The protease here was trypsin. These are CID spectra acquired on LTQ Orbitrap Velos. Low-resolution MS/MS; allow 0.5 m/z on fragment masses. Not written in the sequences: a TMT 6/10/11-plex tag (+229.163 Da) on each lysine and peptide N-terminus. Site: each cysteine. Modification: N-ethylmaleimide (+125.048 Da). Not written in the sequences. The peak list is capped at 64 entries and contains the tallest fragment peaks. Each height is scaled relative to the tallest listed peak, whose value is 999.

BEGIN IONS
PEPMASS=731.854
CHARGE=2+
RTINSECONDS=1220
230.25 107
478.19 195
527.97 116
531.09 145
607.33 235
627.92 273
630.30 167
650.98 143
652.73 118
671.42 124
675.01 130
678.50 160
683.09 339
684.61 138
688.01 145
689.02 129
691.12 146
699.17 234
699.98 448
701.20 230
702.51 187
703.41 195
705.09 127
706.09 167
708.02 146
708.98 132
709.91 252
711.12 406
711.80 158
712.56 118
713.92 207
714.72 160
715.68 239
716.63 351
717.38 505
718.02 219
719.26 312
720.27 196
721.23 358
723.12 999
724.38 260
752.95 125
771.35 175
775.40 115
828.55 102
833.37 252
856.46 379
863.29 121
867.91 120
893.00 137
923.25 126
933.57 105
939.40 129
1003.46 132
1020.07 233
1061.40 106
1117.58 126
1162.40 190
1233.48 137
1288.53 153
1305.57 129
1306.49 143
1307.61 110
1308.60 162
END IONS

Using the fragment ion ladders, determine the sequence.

Precursor m/z 731.854 at 2+ works out to 1461.693 Da neutral mass.

Reading the y ions from the C-terminus, with water plus a proton (19.018) as the start:
y ion 607.33: +588.31 = an unread stretch
y ion 833.37: +226.04 = a gap that fits E + P, or L/I + L/I (order open)
y ion 1061.40: +228.03 = C(+125.05)
y ion 1162.40: +101.00 = T
From the last y ion to the intact peptide (MH+): 300.30 = A with the terminal +229.16

b-ion series, N-terminus onward, starting at 1.007 (a proton):
b ion 630.30: +629.29 = an unread stretch
b ion 856.46: +226.16 = a gap that fits E + P, or L/I + L/I (order open)
b ion 1003.46: +147.00 = F
b ion 1117.58: +114.12 = N
b ion 1288.53: +170.95 = a gap that fits G + N (order open)
From the last b ion to the whole peptide (MH+ - H2O): 156.16 = R

The steps fix ATC<gap 226.16>FN<gap 170.95>R, where a mass stands for residues that they leave open.

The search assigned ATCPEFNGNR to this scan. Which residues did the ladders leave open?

PE weighs 226.095, for the gap of 226.16.
GN weighs 171.064, for the gap of 170.95.
Its calculated mass is 1461.687 Da, and the precursor gives 1461.693.

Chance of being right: 99%
Annotation: 607.33 (y_5), 630.30 (b_3), 723.12 (precursor-H2O²⁺), 833.37 (y_7), 856.46 (b_5), 1003.46 (b_6), 1061.40 (y_8), 1117.58 (b_7), 1162.40 (y_9), 1288.53 (b_9)